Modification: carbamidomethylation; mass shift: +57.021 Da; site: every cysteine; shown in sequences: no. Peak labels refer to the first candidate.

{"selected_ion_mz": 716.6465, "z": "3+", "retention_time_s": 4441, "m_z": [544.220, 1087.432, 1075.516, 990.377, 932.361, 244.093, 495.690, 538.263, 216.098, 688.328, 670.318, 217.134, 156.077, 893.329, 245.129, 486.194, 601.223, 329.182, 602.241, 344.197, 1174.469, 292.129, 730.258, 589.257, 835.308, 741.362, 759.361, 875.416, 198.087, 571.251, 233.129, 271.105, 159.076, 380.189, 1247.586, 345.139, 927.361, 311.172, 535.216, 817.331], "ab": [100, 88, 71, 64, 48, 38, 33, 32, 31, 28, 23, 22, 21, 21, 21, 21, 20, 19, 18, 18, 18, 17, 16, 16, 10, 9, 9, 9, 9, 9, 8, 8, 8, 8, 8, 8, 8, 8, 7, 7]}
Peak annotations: 156.08 = y1 | 159.08 = int(AS) | 198.09 = b2-H2O | 216.10 = b2 | 217.13 = int(PF-CO) | 245.13 = int(PF) | 271.11 = y2 | 344.20 = int(PFV) | 345.14 = b3 | 486.19 = y5 | 495.69 = y9++ | 535.22 = y10-H2O++ | 544.22 = y10++ | 571.25 = b5-H2O | 589.26 = b5 | 601.22 = y6 | 602.24 = int(PPYED) | 670.32 = b6-H2O | 688.33 = b6 | 730.26 = y7 | 741.36 = b7-H2O | 759.36 = b7 | 893.33 = y8 | 990.38 = y9 | 1087.43 = y10 | 1174.47 = y11
Top candidate: QSEPFVASQSPPYEDGSADH (confidence 0.99)
Theoretical neutral mass: 2146.9080 Da
Bonds covered: 14 of 19
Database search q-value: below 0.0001
Protein match: Potassium channel subfamily K member 1 (Kcnk1, O08581)
Protein positions: 317-336
Protein's organism: Mus musculus
Residues the ladder does not order: Q1-S2, P4-F5, S8-Q9, G16-A18

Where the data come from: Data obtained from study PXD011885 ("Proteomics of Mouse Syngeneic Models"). Derived from Mus musculus. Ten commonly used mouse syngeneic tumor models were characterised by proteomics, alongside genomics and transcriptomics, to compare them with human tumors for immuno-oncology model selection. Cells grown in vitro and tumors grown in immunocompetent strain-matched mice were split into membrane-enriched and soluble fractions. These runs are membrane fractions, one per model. Experimental condition: strain: 4T1; tumor type: breast cancer; extract: membrane-enriched fraction. The proteins had been digested by trypsin. Spectra were acquired by HCD fragmentation; the instrument was Q Exactive.